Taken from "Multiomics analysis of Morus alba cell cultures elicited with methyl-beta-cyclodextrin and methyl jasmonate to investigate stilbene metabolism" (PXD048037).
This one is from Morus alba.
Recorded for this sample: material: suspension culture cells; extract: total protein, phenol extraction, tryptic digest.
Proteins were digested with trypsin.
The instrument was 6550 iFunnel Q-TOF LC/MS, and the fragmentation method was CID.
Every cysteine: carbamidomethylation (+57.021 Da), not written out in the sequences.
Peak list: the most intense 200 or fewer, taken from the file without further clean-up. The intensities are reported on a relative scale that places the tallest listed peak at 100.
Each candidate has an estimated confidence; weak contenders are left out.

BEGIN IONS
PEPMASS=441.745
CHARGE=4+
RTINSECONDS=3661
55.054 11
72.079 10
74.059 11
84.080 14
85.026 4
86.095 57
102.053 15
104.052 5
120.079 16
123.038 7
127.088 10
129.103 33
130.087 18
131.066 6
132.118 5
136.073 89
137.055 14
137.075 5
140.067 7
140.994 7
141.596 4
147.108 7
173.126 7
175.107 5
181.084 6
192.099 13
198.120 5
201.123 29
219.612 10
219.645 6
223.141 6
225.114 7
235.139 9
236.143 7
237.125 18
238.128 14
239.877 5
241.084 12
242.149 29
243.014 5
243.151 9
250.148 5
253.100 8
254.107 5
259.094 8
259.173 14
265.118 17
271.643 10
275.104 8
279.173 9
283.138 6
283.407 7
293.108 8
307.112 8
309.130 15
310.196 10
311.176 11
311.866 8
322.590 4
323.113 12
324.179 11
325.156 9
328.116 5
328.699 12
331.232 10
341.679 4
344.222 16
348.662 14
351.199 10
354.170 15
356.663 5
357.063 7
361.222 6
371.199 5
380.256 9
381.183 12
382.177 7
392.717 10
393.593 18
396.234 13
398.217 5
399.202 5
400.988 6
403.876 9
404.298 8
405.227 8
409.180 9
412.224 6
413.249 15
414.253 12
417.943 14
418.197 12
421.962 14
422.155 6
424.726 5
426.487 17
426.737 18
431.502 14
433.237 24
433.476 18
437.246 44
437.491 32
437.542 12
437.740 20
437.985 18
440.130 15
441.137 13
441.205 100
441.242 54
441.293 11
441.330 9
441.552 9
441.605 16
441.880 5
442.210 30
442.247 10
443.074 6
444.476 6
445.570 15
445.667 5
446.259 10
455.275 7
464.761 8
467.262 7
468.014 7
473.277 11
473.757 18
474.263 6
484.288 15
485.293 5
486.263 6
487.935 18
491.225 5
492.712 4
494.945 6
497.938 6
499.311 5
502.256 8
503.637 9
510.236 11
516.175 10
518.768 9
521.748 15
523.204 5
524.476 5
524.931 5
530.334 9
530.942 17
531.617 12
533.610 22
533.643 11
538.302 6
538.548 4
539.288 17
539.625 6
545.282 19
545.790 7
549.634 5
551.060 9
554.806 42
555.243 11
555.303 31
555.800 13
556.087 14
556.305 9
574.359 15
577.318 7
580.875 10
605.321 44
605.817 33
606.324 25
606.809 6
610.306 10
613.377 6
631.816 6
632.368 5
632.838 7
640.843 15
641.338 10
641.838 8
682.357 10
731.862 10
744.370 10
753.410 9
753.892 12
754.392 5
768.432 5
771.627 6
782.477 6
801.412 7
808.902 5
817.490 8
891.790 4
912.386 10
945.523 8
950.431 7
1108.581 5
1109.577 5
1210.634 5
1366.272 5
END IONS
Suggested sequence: IQK[Carbamyl]AATYEEIKDAIK (prob. 0.90)
Modified residues: carbamylation on K3; Bond coverage: 12 of 14; Measured neutral mass: 1762.951 Da; Residues the ladder does not order: I1-Q2
Matched peaks: 74.06 y1++ | 84.08 Imm-K-NH3 | 86.10 Imm-L/I | 129.10 y1-H2O | 130.09 y1-NH3 | 136.07 Imm-Y | 198.12 b3-H2O++ | 242.15 b2 | 243.15 b2 M+1 | 279.17 y5-NH3++ | 331.23 y3 | 344.22 y6++ | 403.88 y10+++ | 413.25 b3 | 422.16 YEE internal | 437.25 p-H2O++++ | 437.49 p-NH3++++ | 437.74 p-NH3++++ M+1 | 446.26 y4 | 464.76 y8-NH3++ | 467.26 b4-NH3 | 484.29 b4 | 485.29 b4 M+1 | 502.26 b13+++ | 523.20 TYEE internal | 538.30 b5-NH3 | 545.79 y9-H2O++ | 554.81 y9++ | 555.30 y9++ M+1 | 555.80 y9++ M+2 | 556.31 y9++ M+3 | 574.36 y5 | 605.32 y10++ | 605.82 y10++ M+1 | 606.32 y10++ M+2 | 640.84 y11++ | 744.37 b13-NH3++ | 753.41 y13-NH3++ | 801.41 b7-H2O | 945.52 y8 | 1108.58 y9 | 1109.58 y9 M+1